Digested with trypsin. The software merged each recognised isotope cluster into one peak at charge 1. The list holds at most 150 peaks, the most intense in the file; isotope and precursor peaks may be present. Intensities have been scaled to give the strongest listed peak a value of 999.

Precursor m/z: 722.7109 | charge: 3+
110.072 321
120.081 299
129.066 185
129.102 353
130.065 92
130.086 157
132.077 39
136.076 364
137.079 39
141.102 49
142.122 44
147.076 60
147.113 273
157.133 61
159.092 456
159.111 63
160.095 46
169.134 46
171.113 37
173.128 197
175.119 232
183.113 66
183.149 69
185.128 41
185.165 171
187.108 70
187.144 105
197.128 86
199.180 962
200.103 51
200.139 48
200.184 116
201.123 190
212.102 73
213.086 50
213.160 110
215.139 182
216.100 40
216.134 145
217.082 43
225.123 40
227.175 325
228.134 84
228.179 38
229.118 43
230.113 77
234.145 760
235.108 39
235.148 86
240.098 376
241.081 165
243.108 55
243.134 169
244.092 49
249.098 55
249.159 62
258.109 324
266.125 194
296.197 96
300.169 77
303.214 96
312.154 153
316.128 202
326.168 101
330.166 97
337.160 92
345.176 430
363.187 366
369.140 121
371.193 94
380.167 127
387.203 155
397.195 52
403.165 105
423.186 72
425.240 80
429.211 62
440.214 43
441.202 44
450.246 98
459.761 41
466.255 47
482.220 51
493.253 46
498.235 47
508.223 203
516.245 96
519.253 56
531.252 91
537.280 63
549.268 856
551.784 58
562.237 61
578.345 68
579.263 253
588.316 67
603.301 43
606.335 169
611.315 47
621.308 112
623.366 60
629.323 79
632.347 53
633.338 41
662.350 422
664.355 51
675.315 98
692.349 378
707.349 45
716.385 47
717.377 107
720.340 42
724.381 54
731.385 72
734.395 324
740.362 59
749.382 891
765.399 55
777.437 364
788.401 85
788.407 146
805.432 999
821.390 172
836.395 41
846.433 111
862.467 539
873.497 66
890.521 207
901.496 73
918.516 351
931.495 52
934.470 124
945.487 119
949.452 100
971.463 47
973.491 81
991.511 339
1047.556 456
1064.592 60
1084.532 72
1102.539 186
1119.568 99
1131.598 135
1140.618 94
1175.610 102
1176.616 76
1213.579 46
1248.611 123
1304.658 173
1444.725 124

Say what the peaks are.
{"147.113": "y1", "234.145": "y2", "363.187": "y3", "549.268": "y4", "662.350": "y5", "749.382": "y6", "862.467": "y7", "991.511": "y8", "1119.568": "y9", "1248.611": "y10", "227.175": "b2", "606.335": "b5", "734.395": "b6", "805.432": "b7", "918.516": "b8", "459.761": "b8^2", "1047.556": "b9", "1175.610": "b10", "588.316": "b10^2", "1304.658": "b11", "129.102": "y1-18", "130.086": "y1-17", "216.134": "y2-18", "345.176": "y3-18", "531.252": "y4-18", "973.491": "y8-18", "1102.539": "y9-17", "716.385": "b6-18", "788.407": "b7-17", "901.496": "b8-17", "199.180": "a2", "777.437": "a7", "890.521": "a8", "157.133": "int(AL-28)", "173.128": "int(LS-28)", "183.113": "int(LS-18)", "185.128": "int(AL)", "200.103": "int(QA)", "200.139": "int(LN-28)", "201.123": "int(LS)", "215.139": "int(LE-28)", "217.082": "int(ES)", "225.123": "int(LE-18)", "228.134": "int(LN)", "230.113": "int(EQ-28)", "240.098": "int(EQ-18)", "243.108": "int(NQ)", "243.134": "int(LE)", "258.109": "int(EQ)", "266.125": "int(QH)", "300.169": "int(LW)", "312.154": "int(ELS-18)", "316.128": "int(WE)", "330.166": "int(ELS)", "337.160": "int(HQA)", "371.193": "int(LEQ)", "380.167": "int(NQH)", "387.203": "int(SLW)", "429.211": "int(LWE)", "450.246": "int(HQAL)", "493.253": "int(LNQH)", "508.223": "int(NQHQ)", "516.245": "int(SLWE)", "110.072": "imm H", "159.092": "imm W", "160.095": "imm W M+1", "200.184": "a2 M+1", "228.179": "b2 M+1", "235.148": "y2 M+1", "1176.616": "b10 M+1"}

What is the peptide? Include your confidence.
LLNQHQALEQELSLWESK 0.99

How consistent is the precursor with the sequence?
That is an error of -0.4 ppm, since the calculated m/z is 722.7112.